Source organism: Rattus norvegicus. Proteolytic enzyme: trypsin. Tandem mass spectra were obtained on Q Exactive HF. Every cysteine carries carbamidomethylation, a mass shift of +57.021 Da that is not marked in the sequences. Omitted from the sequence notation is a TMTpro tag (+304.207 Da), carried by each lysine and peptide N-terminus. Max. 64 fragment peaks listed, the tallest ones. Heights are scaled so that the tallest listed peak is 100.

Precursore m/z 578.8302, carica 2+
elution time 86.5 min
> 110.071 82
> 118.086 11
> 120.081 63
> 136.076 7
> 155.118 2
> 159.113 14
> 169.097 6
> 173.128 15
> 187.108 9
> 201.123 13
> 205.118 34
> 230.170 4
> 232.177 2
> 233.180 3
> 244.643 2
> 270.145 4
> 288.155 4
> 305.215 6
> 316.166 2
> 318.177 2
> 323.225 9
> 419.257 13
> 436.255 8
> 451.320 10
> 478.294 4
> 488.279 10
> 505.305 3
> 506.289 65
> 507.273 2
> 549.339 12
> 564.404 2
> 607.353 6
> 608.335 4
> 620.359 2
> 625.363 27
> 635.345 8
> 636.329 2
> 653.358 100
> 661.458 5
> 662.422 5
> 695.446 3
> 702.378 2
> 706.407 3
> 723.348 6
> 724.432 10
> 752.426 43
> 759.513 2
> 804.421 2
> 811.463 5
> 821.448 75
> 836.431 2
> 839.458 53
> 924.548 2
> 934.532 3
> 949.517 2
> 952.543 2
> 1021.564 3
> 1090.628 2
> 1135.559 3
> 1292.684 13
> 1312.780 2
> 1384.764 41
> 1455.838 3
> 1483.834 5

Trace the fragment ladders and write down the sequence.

From precursor m/z 578.8302 and charge 2+, the neutral mass comes to 1155.646 Da.

b series, read from the N-terminus, starting from a proton (1.007):
b1 419.257: +418.250 = N with the terminal +304.21
b2 506.289: +87.032 = S
b3 653.358: +147.069 = F
b4 752.426: +99.068 = V
b5 839.458: +87.032 = S
b6 952.543: +113.085 = L/I
Going from the last b ion to the whole peptide (MH+ minus water): 186.10 = a gap (could be S + V, in either order)

Reading, N- to C-terminus: NSFVSL[186.10 Da] (unresolved stretches are given as masses). Read L as L or I.

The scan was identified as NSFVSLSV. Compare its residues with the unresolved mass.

- SV: calculated 186.100, observed 186.10
Peptide mass: 1155.646 Da (calculated).

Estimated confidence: 99%
Fragment assignments:
mz,ion
118.086,y1
120.081,imm F
173.128,SL-28 internal
187.108,y2-18
201.123,SL internal
205.118,y2
270.145,SLS-18 internal
288.155,SLS internal
305.215,tag ion
419.257,b1
478.294,a2
488.279,b2-18
506.289,b2
625.363,a3
635.345,b3-18
636.329,b3-17
653.358,b3
724.432,a4
752.426,b4
811.463,a5
821.448,b5-18
839.458,b5
924.548,a6
934.532,b6-18
952.543,b6
1021.564,b7-18